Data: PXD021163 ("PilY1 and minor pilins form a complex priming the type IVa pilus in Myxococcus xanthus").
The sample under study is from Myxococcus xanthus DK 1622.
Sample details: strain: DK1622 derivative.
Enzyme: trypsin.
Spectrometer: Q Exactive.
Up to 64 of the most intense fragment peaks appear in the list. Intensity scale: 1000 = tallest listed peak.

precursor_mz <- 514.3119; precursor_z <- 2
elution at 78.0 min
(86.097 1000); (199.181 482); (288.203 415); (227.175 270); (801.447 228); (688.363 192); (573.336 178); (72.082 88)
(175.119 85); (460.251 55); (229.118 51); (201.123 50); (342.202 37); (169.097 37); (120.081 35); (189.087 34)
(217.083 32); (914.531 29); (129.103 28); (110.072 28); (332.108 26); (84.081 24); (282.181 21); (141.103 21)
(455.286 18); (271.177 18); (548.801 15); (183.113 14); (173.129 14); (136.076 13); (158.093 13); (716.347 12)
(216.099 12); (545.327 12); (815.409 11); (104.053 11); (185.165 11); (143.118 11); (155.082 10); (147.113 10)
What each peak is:
y1+ +R	175.119
y2+ +I	288.203
y4+ +GD	460.251
y5+ +I	573.336
y6+ +D	688.363
y7+ +I	801.447
y8+ +L	914.531
b2+ +LL	227.175
b4+ +ID	455.286
y1-NH3+	158.093
y2-NH3+	271.177
a2+	199.181
internal ID-CO	201.123
internal ID	229.118
internal LID	342.202
imm. L/I	86.097
Putative peptide: LLIDIGDIR
Confidence: 99%
Error: +1.8 ppm | Intensity explained: 85% | Bonds covered: 7 of 8 | Source protein: Tetratricopeptide repeat protein (MXAN_4959, Q1D2K8) | Location: 159-167 | Protein's organism: Myxococcus xanthus